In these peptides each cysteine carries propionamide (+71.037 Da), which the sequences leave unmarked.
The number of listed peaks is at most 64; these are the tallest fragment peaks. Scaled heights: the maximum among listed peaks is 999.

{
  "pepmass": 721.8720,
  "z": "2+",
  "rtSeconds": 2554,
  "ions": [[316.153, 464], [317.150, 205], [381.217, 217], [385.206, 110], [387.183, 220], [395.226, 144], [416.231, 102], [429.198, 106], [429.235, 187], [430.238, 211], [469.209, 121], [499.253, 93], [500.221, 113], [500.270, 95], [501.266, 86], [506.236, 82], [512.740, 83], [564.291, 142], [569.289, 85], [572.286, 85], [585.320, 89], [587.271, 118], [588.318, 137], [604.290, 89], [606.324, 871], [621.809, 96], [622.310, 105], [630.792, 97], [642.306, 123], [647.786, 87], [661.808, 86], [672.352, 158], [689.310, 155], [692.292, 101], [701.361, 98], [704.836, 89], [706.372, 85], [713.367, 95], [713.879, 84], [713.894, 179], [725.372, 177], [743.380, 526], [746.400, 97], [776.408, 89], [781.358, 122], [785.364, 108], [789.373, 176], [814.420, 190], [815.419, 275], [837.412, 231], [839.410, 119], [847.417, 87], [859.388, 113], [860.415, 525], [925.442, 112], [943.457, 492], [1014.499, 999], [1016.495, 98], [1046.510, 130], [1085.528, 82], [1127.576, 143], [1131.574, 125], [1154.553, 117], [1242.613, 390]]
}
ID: SLDIAEAHPQFSK [0.99]
Mods: none
Molecular formula: C64H99N17O21
Error: +6.4 ppm
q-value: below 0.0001
Source protein: Isoform 4 of Serine/threonine-protein kinase BRSK2 (BRSK2, Q8IWQ3-4)
Position in protein: 416-428
Neutral mass: 1441.729 Da
Order not shown by the fragments: S1-L2, P9-Q10, F11-K13
Marked peaks: b3 316.153 | y3 381.217 | int IAEA 385.206 | int DIAE 429.198 | b4 429.235 | b5 500.270 | y10^2 564.291 | y5-18 588.318 | y5 606.324 | y11^2 621.809 | y11^2 M+1 622.310 | p-17^2 713.367 | y6-18 725.372 | y6 743.380 | y7 814.420 | b8 837.412 | y8-18 925.442 | y8 943.457 | y9 1014.499 | y10 1127.576 | y11 1242.613
Apparently also in the isolation window: AIVDSVAVEEQER/2 at m/z 722.87, with b6 585.320 | y6 789.373 | y7 860.415 | y9 1046.510

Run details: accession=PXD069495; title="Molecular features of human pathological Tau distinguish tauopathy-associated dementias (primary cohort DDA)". Derived from Homo sapiens. Recorded for this sample: material: cerebral cortex; clinical group: chronic traumatic encephalopathy; extract: sarkosyl-insoluble fraction. Proteolytic enzyme: trypsin. Spectrometer: timsTOF Pro.